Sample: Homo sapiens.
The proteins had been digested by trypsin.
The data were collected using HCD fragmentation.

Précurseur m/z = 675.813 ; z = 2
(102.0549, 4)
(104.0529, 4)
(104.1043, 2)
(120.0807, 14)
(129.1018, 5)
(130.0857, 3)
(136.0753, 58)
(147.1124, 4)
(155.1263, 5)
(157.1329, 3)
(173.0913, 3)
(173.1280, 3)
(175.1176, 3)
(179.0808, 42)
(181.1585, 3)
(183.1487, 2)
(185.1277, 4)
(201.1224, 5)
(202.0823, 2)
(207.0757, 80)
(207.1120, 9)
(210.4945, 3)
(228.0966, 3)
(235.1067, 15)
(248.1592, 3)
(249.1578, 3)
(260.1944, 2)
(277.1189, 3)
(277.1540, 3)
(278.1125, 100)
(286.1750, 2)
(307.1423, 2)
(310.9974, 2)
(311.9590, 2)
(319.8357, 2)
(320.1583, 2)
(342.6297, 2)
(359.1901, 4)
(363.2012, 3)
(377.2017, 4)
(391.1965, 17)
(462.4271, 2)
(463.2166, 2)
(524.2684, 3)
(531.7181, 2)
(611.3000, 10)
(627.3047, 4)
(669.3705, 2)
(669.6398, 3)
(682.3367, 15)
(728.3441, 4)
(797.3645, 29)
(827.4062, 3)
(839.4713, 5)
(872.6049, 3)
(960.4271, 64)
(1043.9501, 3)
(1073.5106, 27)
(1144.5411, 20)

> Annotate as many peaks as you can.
{"147.11": "y(1)", "248.16": "y(2)", "377.20": "y(3)", "524.27": "y(4)", "611.30": "y(5)", "682.34": "y(6)", "797.36": "y(7)", "960.43": "y(8)", "1073.51": "y(9)", "1144.54": "y(10)", "207.08": "b(1)", "278.11": "b(2)", "391.20": "b(3)", "129.10": "y(1)-H2O", "130.09": "y(1)-NH3", "359.19": "y(3)-H2O", "179.08": "a(1)", "363.20": "a(3)", "157.13": "internal AL-CO", "185.13": "internal AL", "207.11": "internal SF-CO", "235.11": "internal SF", "249.16": "internal LY-CO", "277.12": "internal FE", "277.15": "internal LY", "463.22": "internal ALYD", "102.05": "immonium E", "120.08": "immonium F", "136.08": "immonium Y"}

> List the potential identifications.
(+43.01)-YALYDASFETK, probability 0.99

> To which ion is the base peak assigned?
For m/z 278.1125, the assignment is b(2): the first 2 residues (YA), charge 1+.